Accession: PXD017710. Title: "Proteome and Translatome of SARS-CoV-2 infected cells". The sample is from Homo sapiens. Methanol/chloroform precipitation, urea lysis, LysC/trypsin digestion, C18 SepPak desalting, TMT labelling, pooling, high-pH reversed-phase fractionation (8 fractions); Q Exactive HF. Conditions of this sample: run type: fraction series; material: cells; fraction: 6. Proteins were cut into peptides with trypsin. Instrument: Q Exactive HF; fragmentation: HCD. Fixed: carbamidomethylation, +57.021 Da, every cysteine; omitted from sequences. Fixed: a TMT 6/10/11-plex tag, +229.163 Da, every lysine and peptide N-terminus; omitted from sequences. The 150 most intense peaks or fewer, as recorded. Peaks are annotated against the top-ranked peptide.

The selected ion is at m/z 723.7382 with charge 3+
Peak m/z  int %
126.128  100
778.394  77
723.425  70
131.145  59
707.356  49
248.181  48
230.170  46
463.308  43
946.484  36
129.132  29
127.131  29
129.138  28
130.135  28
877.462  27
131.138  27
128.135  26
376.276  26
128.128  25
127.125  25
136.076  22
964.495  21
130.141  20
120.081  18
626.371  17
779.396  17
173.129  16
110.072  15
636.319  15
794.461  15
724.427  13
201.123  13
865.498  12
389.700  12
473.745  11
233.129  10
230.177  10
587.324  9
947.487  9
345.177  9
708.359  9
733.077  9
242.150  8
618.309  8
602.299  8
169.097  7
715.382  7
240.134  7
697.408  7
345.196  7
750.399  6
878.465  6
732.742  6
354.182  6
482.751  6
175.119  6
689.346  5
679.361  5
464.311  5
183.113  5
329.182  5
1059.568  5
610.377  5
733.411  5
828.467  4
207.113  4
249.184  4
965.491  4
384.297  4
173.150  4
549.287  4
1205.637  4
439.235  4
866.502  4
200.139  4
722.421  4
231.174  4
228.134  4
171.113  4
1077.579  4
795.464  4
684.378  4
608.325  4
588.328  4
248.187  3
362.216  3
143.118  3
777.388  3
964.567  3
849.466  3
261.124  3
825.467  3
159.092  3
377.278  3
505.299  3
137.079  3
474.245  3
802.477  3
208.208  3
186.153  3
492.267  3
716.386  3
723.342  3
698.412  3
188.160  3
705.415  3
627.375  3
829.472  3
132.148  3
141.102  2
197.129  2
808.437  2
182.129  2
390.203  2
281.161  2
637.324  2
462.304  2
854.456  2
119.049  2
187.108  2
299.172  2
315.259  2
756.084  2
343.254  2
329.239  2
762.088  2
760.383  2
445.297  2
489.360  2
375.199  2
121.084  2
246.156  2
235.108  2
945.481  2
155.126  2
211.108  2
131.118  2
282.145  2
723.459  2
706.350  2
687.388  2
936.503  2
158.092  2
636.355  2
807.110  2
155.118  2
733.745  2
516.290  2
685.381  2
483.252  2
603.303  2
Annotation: y1 +K 376.276, y2 +S 463.308, y3 +Y 626.371, y4^2+ +P 362.216, y5 +A 794.461, y6 +A 865.498, y7 +V 964.567, b1 +D 345.196, b2 +F 492.267, b3 +G 549.287, b4 +S 636.319, b5 +A 707.356, b6 +A 778.394, b7 +V 877.462, b8 +S 964.495, b9 +L 1077.579, b10 +Q 1205.637, y2-H2O 445.297, y4-H2O 705.415, b4-H2O 618.309, b5-H2O 689.346, b6-H2O 760.383, b8-H2O 946.484, b9-H2O 1059.568, a4 608.325, a5 679.361, a6 750.399, a7 849.466, a8 936.503, internal AP-CO 141.102, internal AV-CO 143.118, internal AP 169.097, internal AV 171.113, internal SL-CO 173.129, internal SL-H2O 183.113, internal VS 187.108, internal QV-CO 200.139, internal SL 201.123, internal QV 228.134, internal PY-CO 233.129, internal AAP 240.134, internal LQ 242.150, internal PY 261.124, internal QVA 299.172, internal SLQ 329.182, F immonium 120.081, Y immonium 136.076, tag ion 230.170, reporter ion 126.128, reporter ion 127.125, reporter ion 127.131, reporter ion 128.128, reporter ion 128.135, reporter ion 129.132, reporter ion 129.138, reporter ion 130.135, reporter ion 130.141, reporter ion 131.138, reporter ion 131.145, F immonium 13C 121.084, reporter ion 13C 132.148, Y immonium 13C 137.079, tag ion 13C 231.174, y1 13C 377.278, y2 13C 464.311, y3 13C 627.375, b4 13C 637.324, b5 13C 708.359, b6 13C 779.396, y5 13C 795.464, y6 13C 866.502, b7 13C 878.465, b8-H2O 13C 947.487, b8 13C 965.491
Suggested sequence: DFGSAAVSLQVAAPYSK
Conf.: high
Not ruled out: none found
Molecular formula: C93[13C]8H159N21[15N]2O29
Error: +2.1 ppm
Explained intensity: 72%
Bond coverage: 16 of 16
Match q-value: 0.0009
Species: Homo sapiens
Measured neutral mass: 2168.193 Da
Order not fixed by the main ion series: none